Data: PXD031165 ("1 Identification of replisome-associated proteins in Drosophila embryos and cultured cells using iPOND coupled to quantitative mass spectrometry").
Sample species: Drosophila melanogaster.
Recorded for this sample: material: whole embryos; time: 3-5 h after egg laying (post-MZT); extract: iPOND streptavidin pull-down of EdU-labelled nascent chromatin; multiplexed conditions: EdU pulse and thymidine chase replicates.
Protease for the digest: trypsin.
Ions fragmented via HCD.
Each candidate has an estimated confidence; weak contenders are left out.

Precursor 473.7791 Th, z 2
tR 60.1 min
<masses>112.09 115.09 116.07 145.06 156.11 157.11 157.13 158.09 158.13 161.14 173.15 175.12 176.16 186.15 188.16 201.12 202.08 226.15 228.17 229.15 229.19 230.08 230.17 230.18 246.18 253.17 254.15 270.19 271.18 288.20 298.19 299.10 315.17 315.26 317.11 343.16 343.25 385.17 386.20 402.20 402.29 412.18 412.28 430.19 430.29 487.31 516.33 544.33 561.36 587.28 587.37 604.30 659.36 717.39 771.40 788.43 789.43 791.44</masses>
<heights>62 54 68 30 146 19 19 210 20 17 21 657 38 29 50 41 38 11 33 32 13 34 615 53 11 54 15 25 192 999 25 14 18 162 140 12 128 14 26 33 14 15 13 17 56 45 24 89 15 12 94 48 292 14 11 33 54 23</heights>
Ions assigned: 288.20 is y2, 175.12 is y1, 230.17 is whole tag, 659.36 is b5, 158.09 is y1-17, 271.18 is y2-17, 315.26 is a1, 317.11 is internal SGGD, 343.25 is b1, 544.33 is b4, 112.09 is immonium R-17, 430.29 is b2, 604.30 is y6, 487.31 is b3, 202.08 is internal SGG, 230.08 is internal GGD, 145.06 is internal SG, 386.20 is y3-17, 270.19 is y2-18, 516.33 is a4, 157.11 is y1-18, 402.29 is a2, 412.28 is b2-18, 343.16 is internal GGDL, 587.28 is y6-17
Candidates:
- [TMT6plex]-ISGGDLR (prob. 99%)
PTMs: a TMT 6/10/11-plex tag on the N-terminus
Elemental formula: C37[13C]4H72N11[15N]O13
Theoretical neutral mass: 945.5446 Da
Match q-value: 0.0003
Neutral mass: 945.544 Da